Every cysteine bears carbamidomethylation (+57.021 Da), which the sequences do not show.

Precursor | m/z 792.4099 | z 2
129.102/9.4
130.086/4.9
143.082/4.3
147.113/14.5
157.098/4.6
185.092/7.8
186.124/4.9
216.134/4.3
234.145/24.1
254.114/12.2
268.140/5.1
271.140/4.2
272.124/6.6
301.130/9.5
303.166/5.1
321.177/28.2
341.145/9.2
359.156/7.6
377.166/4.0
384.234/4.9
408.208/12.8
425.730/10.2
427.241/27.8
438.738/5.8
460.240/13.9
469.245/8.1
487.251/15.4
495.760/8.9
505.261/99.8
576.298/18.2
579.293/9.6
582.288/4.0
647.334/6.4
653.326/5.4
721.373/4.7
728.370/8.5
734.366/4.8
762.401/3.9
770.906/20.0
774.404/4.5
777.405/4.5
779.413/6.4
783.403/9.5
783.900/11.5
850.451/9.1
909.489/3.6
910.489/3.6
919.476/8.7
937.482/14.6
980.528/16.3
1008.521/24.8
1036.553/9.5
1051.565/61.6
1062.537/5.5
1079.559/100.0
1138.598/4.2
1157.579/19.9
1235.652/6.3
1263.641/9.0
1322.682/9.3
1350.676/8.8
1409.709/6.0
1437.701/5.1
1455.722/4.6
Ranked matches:
#1 (+43.01)-VQRPPSAASAAPSSSK | confident, 99%
Modifications: carbamylation on the N-terminus
Formula: C65H110N22O24
Monoisotopic mass: 1582.8063 Da
Mass error: -0.7 ppm
Bonds covered: 12 of 15
Neutral mass: 1582.805 Da
Interpreted peaks: 129.102 y1-H2O | 130.086 y1-NH3 | 143.082 b1 | 147.113 y1 | 157.098 PS-CO internal | 185.092 PS internal | 216.134 y2-H2O | 234.145 y2 | 254.114 b2-NH3 | 271.140 b2 | 272.124 PSS internal | 303.166 y3-H2O | 321.177 y3 | 359.156 PSSS internal | 408.208 y4 | 425.730 b8^2 | 427.241 b3 | 460.240 b9-H2O^2 | 469.245 b9^2 | 487.251 y5-H2O | 495.760 b10-H2O^2 | 505.261 y5 | 576.298 y6 | 579.293 y13^2 | 647.334 y7 | 721.373 y15^2 | 734.366 y8 | 779.413 b7 | 783.403 p-H2O^2 | 783.900 p-NH3^2 | 850.451 b8 | 909.489 a9 | 910.489 a9 13C | 919.476 b9-H2O | 937.482 b9 | 980.528 a10 | 1008.521 b10 | 1051.565 a11 | 1062.537 b11-NH3 | 1079.559 b11 | 1157.579 y13 | 1235.652 a13 | 1263.641 b13 | 1322.682 a14 | 1350.676 b14 | 1409.709 a15 | 1437.701 b15

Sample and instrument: Source species: Homo sapiens. Sample details: clinical group: histologically normal; time: adult; material: CD4+ T cells; extract: basic reversed-phase peptide fractionation; method: basic reversed-phase fractionation, LTQ Orbitrap Elite; fraction: 12. Protease used: trypsin. The fragments were produced by HCD.